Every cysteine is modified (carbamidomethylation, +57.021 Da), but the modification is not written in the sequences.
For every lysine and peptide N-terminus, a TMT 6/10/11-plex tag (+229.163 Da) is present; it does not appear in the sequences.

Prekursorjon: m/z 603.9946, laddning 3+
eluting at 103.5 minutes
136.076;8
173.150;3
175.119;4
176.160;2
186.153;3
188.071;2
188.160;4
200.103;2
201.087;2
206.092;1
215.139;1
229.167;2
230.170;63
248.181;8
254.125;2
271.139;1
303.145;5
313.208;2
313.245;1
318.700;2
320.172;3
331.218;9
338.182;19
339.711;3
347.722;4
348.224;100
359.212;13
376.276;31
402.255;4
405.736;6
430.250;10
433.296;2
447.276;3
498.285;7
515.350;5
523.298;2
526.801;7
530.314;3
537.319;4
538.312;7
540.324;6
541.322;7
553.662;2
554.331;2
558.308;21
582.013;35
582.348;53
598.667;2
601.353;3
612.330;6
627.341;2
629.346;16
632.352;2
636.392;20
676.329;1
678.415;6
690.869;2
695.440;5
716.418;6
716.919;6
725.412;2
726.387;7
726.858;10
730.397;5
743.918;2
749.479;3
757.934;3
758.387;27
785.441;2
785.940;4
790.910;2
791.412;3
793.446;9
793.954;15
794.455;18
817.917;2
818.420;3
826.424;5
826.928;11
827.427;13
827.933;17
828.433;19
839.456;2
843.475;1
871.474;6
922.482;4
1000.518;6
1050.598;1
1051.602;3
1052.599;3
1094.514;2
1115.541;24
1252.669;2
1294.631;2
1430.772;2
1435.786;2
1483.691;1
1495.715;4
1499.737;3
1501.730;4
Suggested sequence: EAQAELEDYRK
Match probability: 0.99
Mods: only the fixed ones | Share of listed intensity explained: 51% | Cleavages seen: 9 of 10 | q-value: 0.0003 | Protein match: Ankycorbin (RAI14, Q9P0K7) | Protein positions: 654-664 | Species: Homo sapiens | Stretches of unproven order: Y9-R10
Explained peaks: 376.276 [y1] | 695.440 [y3] | 348.224 [y3 2+] | 405.736 [y4 2+] | 1052.599 [y6] | 526.801 [y6 2+] | 1252.669 [y8] | 690.869 [y9 2+] | 726.387 [y10 2+] | 359.212 [b1] | 430.250 [b2] | 558.308 [b3] | 629.346 [b4] | 758.387 [b5] | 871.474 [b6] | 1000.518 [b7] | 1115.541 [b8] | 515.350 [y2-NH3] | 678.415 [y3-NH3] | 339.711 [y3-NH3 2+] | 793.446 [y4-NH3] | 922.482 [y5-NH3] | 331.218 [a1] | 402.255 [a2] | 530.314 [a3] | 601.353 [a4] | 730.397 [a5] | 843.475 [a6] | 200.103 [internal AQ] | 201.087 [internal AE] | 271.139 [internal AQA] | 320.172 [internal YR] | 136.076 [immonium Y] | 230.170 [whole tag]

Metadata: The sample derives from Homo sapiens. Conditions of this sample: material: lung tissue; clinical group: never-smoker lung adenocarcinoma without EGFR or ALK alteration; extract: tryptic peptides, high-pH reversed-phase fraction, global proteome; fraction: 10. Protein digestion was performed with trypsin. Mass spectrometer: Q Exactive. Fragmentation method: HCD.